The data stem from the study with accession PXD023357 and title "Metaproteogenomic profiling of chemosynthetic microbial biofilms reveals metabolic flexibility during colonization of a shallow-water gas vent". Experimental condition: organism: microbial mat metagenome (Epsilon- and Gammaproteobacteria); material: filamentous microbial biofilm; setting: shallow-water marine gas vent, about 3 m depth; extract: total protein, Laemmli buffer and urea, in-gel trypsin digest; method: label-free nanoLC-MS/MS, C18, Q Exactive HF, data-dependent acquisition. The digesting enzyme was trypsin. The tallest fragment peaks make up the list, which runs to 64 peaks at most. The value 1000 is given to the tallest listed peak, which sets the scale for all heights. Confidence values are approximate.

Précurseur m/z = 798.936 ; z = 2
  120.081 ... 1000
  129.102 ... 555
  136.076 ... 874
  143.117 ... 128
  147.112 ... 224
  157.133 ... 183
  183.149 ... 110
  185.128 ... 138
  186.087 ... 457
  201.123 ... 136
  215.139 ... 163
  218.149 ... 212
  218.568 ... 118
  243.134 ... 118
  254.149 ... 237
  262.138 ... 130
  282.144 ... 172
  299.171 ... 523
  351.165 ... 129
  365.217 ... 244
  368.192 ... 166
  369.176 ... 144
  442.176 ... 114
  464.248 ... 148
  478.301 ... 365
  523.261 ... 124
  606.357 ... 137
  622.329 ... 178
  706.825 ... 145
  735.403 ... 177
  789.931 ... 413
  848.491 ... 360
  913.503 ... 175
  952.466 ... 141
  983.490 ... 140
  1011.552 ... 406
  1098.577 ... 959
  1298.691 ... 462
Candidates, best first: {"QGISLSYLEQLFAK": "99%"}
Modified residues: none; Formula: C74H117N17O22; Monoisotopic mass: 1595.8559 Da; Share of listed intensity explained: 78%; Backbone bonds with an ion: 11 of 13; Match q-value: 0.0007; Precursor neutral mass: 1595.857 Da
Assigned peaks:
120.08  immonium F
129.10  y1-H2O
136.08  immonium Y
147.11  y1
186.09  b2
201.12  y2-NH3
215.14  internal LE-CO
218.15  y2
243.13  internal LE
282.14  b3-NH3
299.17  b3
365.22  y3
368.19  b4-H2O
369.18  b4-NH3
478.30  y4
606.36  y5
735.40  y6
789.93  parent-H2O^2+
848.49  y7
1011.55  y8
1098.58  y9
1298.69  y11